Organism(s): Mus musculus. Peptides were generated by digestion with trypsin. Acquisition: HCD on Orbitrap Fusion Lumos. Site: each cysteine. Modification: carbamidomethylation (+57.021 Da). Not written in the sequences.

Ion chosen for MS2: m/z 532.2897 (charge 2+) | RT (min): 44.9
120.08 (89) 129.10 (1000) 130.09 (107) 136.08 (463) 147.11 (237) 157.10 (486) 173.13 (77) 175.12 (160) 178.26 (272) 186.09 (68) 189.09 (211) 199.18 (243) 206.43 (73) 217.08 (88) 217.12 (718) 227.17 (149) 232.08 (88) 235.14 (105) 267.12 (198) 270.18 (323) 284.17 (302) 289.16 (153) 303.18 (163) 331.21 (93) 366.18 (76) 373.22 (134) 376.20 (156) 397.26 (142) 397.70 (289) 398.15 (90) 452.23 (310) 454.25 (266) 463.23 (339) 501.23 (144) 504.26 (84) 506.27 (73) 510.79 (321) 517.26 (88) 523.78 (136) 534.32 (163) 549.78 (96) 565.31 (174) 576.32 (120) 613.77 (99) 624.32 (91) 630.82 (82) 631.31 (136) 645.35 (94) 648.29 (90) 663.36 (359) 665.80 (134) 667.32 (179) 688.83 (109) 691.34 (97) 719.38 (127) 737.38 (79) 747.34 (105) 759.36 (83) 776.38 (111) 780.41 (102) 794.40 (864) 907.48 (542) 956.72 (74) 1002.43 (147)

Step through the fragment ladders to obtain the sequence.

In neutral form, the 2+ precursor at m/z 532.2897 has a mass of 1062.565 Da.

y series (read from the C-terminus; start 19.018, water plus a proton):
y1 147.11: +128.09 = K
y2 284.17: +137.06 = H
y3 397.26: +113.09 = L/I
y4 534.32: +137.06 = H
y5 663.36: +129.04 = E
y6 794.40: +131.04 = M
y7 907.48: +113.08 = L/I
Difference between MH+ and the last y ion: 156.09 = a mass that would fit R, or G + V

From a start of one proton (1.007), the b ions read from the N-terminal end:
b 157.10: +156.09 = a mass that would fit R, or G + V
b 270.18: +113.08 = L/I
b 667.32: +397.14 = a gap (residues unknown)
b 780.41: +113.09 = L/I
Subtract the last b ion from the whole peptide (MH+, less water): 265.15 = a mass that would fit H + K

Result: <gap 156.09>LMEHLHK, incomplete where a mass is shown. L stands for leucine or isoleucine, which have the same mass.

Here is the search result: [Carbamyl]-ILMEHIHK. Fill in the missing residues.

[Carbamyl]-I weighs 156.090, for the gap of 156.09.
The whole peptide comes to 1062.564 Da, against 1062.565 measured.

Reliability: 85%
Matched peaks: a1 (129.10); y1-NH3 (130.09); y1 (147.11); b1 (157.10); b2 (270.18); y2 (284.17); y3 (397.26); y6++ (397.70); int MEH (398.15); y7++ (454.25); precursor-NH3++ (523.78); y4 (534.32); y5-H2O (645.35); y5 (663.36); b5 (667.32); y6-H2O (776.38); b6 (780.41); y6 (794.40); y7 (907.48)